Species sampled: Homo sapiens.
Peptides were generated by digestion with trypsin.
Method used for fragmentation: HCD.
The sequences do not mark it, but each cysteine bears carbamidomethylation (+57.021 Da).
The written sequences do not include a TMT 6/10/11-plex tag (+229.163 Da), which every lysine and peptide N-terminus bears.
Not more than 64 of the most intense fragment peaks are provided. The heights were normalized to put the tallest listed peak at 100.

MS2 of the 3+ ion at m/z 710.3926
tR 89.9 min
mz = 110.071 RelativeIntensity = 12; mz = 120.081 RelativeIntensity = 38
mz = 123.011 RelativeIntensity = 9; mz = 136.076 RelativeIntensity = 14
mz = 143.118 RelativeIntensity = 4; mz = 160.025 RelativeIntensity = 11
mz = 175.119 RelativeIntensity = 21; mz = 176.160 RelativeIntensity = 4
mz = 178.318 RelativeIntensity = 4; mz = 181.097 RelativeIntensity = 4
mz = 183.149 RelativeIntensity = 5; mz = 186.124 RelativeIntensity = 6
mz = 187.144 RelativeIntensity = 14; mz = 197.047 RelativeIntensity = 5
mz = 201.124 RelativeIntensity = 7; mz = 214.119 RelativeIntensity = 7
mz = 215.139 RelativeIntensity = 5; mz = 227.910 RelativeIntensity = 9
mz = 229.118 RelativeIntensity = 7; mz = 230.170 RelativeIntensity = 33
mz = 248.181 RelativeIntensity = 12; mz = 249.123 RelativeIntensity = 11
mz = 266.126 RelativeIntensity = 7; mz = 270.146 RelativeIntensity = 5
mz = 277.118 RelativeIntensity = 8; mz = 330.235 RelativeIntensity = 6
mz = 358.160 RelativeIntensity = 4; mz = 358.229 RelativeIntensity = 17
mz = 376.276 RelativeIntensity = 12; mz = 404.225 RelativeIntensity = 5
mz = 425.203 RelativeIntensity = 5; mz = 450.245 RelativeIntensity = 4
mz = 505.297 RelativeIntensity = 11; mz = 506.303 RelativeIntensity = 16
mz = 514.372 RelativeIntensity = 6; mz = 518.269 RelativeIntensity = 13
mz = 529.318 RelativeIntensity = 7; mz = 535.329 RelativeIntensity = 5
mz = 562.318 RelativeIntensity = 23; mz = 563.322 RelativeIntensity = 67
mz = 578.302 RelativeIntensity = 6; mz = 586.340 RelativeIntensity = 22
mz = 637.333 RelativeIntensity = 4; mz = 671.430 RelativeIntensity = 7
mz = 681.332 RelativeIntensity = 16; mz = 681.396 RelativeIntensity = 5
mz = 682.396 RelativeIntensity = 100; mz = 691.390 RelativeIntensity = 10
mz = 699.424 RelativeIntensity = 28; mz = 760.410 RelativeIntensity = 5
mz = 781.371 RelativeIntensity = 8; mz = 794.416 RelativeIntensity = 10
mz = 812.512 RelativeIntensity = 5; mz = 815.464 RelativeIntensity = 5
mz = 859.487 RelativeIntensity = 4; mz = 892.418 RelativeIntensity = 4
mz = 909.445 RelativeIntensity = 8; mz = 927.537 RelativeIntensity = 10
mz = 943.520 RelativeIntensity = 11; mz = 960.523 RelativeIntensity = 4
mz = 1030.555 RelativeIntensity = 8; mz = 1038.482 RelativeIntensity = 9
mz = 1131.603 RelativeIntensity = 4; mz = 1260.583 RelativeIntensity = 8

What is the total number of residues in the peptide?
The peptide has 19 residues.

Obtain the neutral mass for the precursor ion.
2128.156 Da, i.e. (m/z − 1.00728) × 3.

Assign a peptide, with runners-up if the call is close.
AVEGLLDATSGADADLLLR
Match confidence: 0.99

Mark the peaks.
cleaved tag 230.170 | b5 699.424 | b4 586.340 | y1 175.119 | y9 943.520 | b7 927.537 | y10 1030.555 | b3 529.318 | a5 671.430 | y4 514.372 | y7 815.464 | b6 812.512 | y11 1131.603

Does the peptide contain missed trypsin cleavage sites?
None were missed.

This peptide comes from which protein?
CCR4-NOT transcription complex subunit 1 (CNOT1, A5YKK6), residues 1665 to 1683.

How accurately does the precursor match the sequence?
The mass error is -0.9 ppm, as the calculated m/z is 710.3932.